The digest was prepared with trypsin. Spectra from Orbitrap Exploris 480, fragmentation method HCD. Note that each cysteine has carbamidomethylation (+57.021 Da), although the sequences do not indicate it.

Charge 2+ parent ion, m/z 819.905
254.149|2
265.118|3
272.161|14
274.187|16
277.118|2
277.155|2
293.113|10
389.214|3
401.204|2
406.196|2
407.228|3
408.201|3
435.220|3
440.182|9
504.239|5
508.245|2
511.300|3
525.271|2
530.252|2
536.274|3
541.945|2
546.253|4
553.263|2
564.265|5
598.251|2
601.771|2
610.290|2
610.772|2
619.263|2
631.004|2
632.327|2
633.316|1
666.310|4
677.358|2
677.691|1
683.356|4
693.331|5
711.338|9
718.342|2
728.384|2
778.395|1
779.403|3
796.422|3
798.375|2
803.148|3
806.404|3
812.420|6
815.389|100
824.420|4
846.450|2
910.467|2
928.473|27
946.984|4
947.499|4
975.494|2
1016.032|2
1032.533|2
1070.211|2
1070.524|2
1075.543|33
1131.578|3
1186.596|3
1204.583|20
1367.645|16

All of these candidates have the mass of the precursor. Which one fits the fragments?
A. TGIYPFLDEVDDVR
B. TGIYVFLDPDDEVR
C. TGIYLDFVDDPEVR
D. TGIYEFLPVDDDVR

Answer: D

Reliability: 99%
Fragment matches: 254.15 [b3-H2O+], 265.12 [int YE-CO], 272.16 [b3+], 274.19 [y2+], 277.12 [int EF], 277.16 [int IY], 293.11 [int YE], 389.21 [y3+], 406.20 [int IYE], 407.23 [a4+], 408.20 [y7++], 435.22 [b4+], 440.18 [int YEF], 504.24 [y4+], 536.27 [a5+], 546.25 [b5-H2O+], 553.26 [int IYEF], 564.27 [b5+], 619.26 [y5+], 693.33 [b6-H2O+], 711.34 [b6+], 718.34 [y6+], 796.42 [a7+], 806.40 [b7-H2O+], 815.39 [y7+], 824.42 [b7+], 910.47 [y8-H2O+], 928.47 [y8+], 1075.54 [y9+], 1204.58 [y10+], 1367.65 [y11+]